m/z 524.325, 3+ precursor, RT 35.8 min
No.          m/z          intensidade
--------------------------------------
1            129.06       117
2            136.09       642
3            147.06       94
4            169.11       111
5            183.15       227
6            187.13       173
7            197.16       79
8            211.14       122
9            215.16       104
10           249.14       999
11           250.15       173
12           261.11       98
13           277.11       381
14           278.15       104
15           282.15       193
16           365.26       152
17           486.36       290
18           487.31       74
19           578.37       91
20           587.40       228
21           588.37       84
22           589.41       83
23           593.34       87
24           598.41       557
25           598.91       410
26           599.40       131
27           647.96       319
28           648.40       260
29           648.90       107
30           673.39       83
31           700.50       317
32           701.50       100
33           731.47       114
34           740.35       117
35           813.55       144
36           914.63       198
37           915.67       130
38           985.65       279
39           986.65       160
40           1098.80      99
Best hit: YIVPLATIITPNKK - very strong
Modified residues: none
Elemental formula: C75H127N17O19
Bond coverage: 10 of 13
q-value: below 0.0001
Protein: Bifunctional thiamine biosynthesis protein ThiDN (Nmar_0542, A9A225)
Position in protein: 124-137
Measured neutral mass: 1569.953 Da
Order not fixed by the main ion series: Y1-I2, P11-K13
Fragment matches: 136.09: imm(Y), 147.06: y1, 249.14: a2, 277.11: b2, 486.36: y4, 487.31: y4 isotope, 587.40: y5, 588.37: y5 isotope, 598.41: y11 2+, 647.96: y12 2+, 700.50: y6, 701.50: y6 isotope, 813.55: y7, 914.63: y8, 915.67: y8 isotope, 985.65: y9, 986.65: y9 isotope, 1098.80: y10

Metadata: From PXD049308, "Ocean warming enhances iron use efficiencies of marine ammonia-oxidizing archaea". Sample organism: Nitrosopumilus maritimus SCM1. The sample: strain: SCM1; material: whole cells; medium: trace metal clean medium with 1 mM ammonia. Proteins were digested with trypsin. What were the spectra measured on? Orbitrap Fusion. Fragment m/z values are accurate only to about 0.5.